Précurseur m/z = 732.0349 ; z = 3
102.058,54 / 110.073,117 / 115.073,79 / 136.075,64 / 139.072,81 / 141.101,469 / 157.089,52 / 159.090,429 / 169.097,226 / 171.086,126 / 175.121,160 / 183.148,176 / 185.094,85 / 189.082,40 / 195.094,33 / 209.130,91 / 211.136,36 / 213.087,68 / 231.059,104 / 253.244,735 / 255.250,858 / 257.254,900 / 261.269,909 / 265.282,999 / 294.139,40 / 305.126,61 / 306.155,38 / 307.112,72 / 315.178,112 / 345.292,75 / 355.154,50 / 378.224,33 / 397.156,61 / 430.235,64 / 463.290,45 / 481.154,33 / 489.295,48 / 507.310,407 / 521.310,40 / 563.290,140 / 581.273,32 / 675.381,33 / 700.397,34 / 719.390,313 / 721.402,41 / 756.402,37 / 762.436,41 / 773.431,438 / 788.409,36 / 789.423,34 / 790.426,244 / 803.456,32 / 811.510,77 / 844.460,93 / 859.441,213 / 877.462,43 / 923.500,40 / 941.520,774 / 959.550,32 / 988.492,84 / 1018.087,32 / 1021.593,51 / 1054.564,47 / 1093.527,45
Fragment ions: [(175.121, "y_1"), (563.290, "y_4"), (773.431, "y_6"), (844.460, "y_7"), (941.520, "y_8"), (507.310, "b_2"), (719.390, "b_4"), (790.426, "b_5"), (877.462, "b_6"), (1093.527, "b_8"), (756.402, "y_6-NH3"), (923.500, "y_8-H2O"), (489.295, "b_2-H2O"), (859.441, "b_6-H2O"), (988.492, "b_7-H2O"), (762.436, "a_5"), (159.090, "Imm-W")]
Best match: [TMTpro]-TTPDASESC[Carbamidomethyl]PAPLTTWR [very strong]
PTMs: a TMTpro tag on the N-terminus and carbamidomethylation on C9; Molecular formula: C88[13C]7H149N23[15N]2O32S; Theoretical neutral mass: 2193.0697 Da; Mass error: +6.0 ppm; Intensity explained: 32%; Cleavages seen: 10 of 16; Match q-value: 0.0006; Observed mass: 2193.083 Da; Order not shown by the fragments: T1-T2, P3-D4, E7-S8, P12-L13, T14-W16

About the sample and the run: Material from Cricetulus griseus was analysed. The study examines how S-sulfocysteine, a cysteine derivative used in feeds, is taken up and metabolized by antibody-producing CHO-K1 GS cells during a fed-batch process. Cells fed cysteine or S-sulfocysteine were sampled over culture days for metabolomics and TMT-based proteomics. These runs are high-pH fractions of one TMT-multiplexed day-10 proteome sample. Protease for the digest: trypsin. The mass spectrometer used for acquisition was timsTOF Pro.